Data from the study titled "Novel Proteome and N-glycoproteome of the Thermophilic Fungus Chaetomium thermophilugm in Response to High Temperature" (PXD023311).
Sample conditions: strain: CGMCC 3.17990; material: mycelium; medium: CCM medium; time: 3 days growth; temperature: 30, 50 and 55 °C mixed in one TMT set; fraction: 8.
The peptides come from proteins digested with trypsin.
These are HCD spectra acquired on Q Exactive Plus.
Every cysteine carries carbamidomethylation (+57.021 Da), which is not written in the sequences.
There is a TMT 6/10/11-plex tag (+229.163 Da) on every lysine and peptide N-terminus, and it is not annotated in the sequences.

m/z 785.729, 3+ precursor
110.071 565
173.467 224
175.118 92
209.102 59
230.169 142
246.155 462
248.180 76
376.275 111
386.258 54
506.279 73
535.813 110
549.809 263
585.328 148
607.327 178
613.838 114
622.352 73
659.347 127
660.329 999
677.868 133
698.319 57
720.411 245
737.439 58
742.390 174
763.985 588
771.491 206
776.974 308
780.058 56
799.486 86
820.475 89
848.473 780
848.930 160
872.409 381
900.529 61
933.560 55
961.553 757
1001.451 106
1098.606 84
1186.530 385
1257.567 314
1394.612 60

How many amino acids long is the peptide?
Peptide length = 19 residues.

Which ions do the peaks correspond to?
* 175.118 = y1 +R
* 246.155 = y2 +A
* 660.329 = y6
* 872.409 = y8 +PD
* 1001.451 = y9 +E
* 1186.530 = y11 +GQ
* 1257.567 = y12 +A
* 506.279 = b2 +FE
* 607.327 = b3 +T
* 720.411 = b4 +L
* 848.473 = b5 +Q
* 961.553 = b6 +L
* 1098.606 = b7 +H
* 549.809 = b7++
* 585.328 = b8++ +A
* 613.838 = b9++ +G
* 677.868 = b10++ +Q
* 742.390 = b11++ +E
* 820.475 = a5
* 933.560 = a6
* 780.058 = parent-NH3+++
* 209.102 = internal-HA
* 110.071 = immonium H
* 230.169 = tag ion

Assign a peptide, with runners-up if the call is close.
FETLQLHAGQEPDPTTN(+0.98)AR
Confidence in the match: 0.98
Lower-ranked matches: none close

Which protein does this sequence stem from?
O-acetylhomoserine aminocarboxypropyltransferase (CTHT_0008580, G0S034, Chaetomium thermophilum), residues 8 to 26.

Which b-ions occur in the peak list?
b2, b3, b4, b5, b6, b7, b8, b9, b10 and b11.